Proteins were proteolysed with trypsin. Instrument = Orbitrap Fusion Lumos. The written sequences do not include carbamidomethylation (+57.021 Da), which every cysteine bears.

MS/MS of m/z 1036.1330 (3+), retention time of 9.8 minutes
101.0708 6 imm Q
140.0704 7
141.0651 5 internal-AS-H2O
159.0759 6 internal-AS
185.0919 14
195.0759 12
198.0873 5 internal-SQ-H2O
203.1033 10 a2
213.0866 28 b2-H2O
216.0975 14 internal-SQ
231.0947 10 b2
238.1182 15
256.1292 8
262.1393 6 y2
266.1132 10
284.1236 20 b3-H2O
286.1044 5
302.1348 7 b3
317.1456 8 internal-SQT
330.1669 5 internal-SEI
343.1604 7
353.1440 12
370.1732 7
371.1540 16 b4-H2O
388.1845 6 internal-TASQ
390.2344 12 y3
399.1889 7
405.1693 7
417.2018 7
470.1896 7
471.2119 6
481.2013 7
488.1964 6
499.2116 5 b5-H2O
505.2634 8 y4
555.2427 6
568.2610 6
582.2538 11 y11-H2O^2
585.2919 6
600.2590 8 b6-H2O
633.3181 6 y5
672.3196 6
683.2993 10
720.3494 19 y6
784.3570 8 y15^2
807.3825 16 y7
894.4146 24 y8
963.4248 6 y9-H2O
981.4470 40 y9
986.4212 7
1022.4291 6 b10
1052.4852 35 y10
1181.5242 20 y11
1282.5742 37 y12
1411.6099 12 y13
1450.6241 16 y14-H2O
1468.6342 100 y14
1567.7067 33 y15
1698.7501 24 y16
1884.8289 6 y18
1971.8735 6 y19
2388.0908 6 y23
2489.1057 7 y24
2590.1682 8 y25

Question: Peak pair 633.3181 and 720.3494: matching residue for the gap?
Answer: Observed difference: 87.0313. Matching residue: serine (S). Residue mass: 87.0320.

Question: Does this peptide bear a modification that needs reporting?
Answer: Nope.

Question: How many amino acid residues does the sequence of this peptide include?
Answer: The peptide has 30 residues.

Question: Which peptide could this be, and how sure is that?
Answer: ETASQTTSSEISSVMVGETEASSSSQDKDK (confident)

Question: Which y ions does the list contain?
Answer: y2, y3, y4, y5, y6, y7, y8, y9, y10, y11, y12, y13, y14, y15, y16, y18, y19, y23, y24 and y25.